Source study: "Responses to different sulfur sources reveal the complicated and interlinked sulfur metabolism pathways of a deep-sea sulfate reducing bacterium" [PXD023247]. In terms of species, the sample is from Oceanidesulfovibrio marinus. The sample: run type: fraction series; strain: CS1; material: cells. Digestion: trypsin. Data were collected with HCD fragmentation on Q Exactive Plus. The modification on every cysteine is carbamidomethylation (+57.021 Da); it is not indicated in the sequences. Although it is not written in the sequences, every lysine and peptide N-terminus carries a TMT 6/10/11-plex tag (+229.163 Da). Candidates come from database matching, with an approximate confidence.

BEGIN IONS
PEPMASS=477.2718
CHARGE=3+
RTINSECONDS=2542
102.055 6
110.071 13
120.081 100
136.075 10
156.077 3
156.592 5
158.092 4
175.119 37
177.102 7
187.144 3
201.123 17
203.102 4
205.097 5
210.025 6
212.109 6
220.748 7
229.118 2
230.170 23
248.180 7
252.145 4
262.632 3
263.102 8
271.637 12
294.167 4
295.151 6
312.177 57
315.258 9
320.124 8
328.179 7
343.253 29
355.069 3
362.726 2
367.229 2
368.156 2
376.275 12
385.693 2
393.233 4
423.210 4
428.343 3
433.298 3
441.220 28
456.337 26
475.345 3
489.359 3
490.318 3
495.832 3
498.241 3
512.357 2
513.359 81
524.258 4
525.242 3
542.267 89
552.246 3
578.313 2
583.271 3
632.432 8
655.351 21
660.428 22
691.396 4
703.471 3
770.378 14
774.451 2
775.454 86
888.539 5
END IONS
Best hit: LLGFDITEHR
Estimated probability: 99%
Also possible: none close
Modifications: only the fixed ones | Monoisotopic mass: 1428.7928 Da | Backbone bonds with an ion: 9 of 9 | Residues whose order the peaks leave open: none
Marked peaks: 102.055 -> imm E, 110.071 -> imm H, 120.081 -> imm F, 156.592 -> y2^2, 158.092 -> y1-NH3, 175.119 -> y1, 177.102 -> int GF-CO, 201.123 -> int DI-CO, 205.097 -> int GF, 212.109 -> y3-H2O^2, 229.118 -> int DI, 230.170 -> cleaved tag, 262.632 -> y4-H2O^2, 263.102 -> int FD, 271.637 -> y4^2, 294.167 -> y2-H2O, 295.151 -> y2-NH3, 312.177 -> y2, 315.258 -> a1, 320.124 -> int GFD, 328.179 -> y5^2, 343.253 -> b1, 368.156 -> int TEH, 385.693 -> y6^2, 423.210 -> y3-H2O, 428.343 -> a2, 441.220 -> y3, 456.337 -> b2, 513.359 -> b3, 524.258 -> y4-H2O, 525.242 -> y4-NH3, 542.267 -> y4, 632.432 -> a4, 655.351 -> y5, 660.428 -> b4, 770.378 -> y6, 775.454 -> b5, 888.539 -> b6